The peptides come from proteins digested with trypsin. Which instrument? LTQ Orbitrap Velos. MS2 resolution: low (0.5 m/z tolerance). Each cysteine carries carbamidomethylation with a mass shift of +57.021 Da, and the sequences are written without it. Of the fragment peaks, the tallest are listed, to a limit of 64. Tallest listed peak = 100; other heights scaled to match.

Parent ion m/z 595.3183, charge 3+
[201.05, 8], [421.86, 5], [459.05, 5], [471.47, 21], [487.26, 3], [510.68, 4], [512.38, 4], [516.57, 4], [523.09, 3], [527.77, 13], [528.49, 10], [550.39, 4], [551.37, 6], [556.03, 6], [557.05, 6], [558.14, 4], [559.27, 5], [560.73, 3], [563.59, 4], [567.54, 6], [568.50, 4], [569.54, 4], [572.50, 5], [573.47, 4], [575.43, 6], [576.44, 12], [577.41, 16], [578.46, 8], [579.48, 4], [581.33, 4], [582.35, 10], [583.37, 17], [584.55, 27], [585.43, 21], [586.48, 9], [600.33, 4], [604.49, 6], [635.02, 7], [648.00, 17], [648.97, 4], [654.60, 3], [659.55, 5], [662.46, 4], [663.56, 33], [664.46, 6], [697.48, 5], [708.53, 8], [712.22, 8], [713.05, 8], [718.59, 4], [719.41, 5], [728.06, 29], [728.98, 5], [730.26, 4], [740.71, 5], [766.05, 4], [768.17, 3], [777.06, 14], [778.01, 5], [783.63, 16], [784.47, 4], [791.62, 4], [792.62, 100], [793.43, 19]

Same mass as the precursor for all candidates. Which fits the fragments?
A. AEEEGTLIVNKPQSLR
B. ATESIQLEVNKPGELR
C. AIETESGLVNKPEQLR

Choice A, AEEEGTLIVNKPQSLR.

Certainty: 0.99
Interpreted peaks: b2 (201.05) | b4 (459.05) | y8^2 (471.47) | y9^2 (527.77) | y5-18 (582.35) | y5-17 (583.37) | y10^2 (584.55) | y5 (600.33) | y12^2 (663.56) | b7-18 (712.22) | y13^2 (728.06) | b7 (730.26) | y14-18^2 (783.63) | y14^2 (792.62)